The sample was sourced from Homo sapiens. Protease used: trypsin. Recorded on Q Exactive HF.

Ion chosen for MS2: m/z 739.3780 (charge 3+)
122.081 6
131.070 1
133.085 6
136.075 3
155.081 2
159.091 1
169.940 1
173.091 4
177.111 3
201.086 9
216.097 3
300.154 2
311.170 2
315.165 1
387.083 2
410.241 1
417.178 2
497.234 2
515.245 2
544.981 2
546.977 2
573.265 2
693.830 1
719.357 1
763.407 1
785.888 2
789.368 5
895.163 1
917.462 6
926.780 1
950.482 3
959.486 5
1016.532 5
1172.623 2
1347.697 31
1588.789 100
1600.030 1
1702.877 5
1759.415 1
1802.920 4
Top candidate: AEVNTIPGFDGVVKDAEEAVR (prob. 0.90)
Mods: none | Elemental formula: C96H154N26O34 | Calculated monoisotopic mass: 2215.1121 Da | Intensity explained: 65% | Cleavages seen: 9 of 20 | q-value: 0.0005 | Protein match: Propionyl-CoA carboxylase alpha chain, mitochondrial (PCCA, P05165) | Protein positions: 187-207 | Taxon: Homo sapiens | Observed mass: 2215.112 Da
Fragment ions: int. PG (155.081) | a2 (173.091) | b2 (201.086) | int. NT (216.097) | b3 (300.154) | int. VNT (315.165) | int. PGFD (417.178) | b5-H2O (497.234) | b5 (515.245) | int. PGFDGV (573.265) | y15-H2O++ (785.888) | y7 (789.368) | y8 (917.462) | y9 (1016.532) | y11 (1172.623) | y15 (1588.789) | y17 (1802.920)